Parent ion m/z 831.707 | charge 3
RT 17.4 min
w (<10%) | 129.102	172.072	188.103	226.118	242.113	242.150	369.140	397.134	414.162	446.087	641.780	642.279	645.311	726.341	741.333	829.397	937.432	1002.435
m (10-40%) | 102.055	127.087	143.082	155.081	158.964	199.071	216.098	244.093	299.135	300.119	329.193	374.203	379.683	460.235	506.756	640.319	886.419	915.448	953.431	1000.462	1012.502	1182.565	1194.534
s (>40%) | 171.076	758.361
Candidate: GDAGPAGPKGEP(+15.99)GSP(+15.99)GENGAP(+15.99)GQMGPR
Confidence: 0.25
Other possibilities: GDAGP(+15.99)AGPKGEPGSP(+15.99)GENGAP(+15.99)GQMGPR (prob. 0.10)
The fragments leave the site open.
Precursor neutral mass: 2492.099 Da
Peak annotations for the leading candidate: imm E (102.055); int. GP-28 (127.087); int. P(+15.99)G-28 (143.082); int. GP (155.081); int. P(+15.99)G (171.076); int. NG (172.072); a3 (216.098); int. AGP (226.118); int. GAP(+15.99) (242.113); b3 (244.093); int. P(+15.99)GQ (299.135); int. GEP(+15.99) (300.119); y3 (329.193); y7^2 (379.683); int. P(+15.99)GEN (414.162); y4 (460.235); y13-17^2 (641.780); y13-17^2 iso1 (642.279); y6 (645.311); y7-17 (741.333); y7 (758.361); y8 (829.397); y9 (886.419); b11 (937.432); y10 (1000.462); b14 (1194.534)

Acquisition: The sample analysed here came from Homo sapiens. Sample conditions: material: Achilles tendon; extract: interfascicular matrix (laser capture). The digesting enzyme was trypsin. Mass spectrometer: Q Exactive.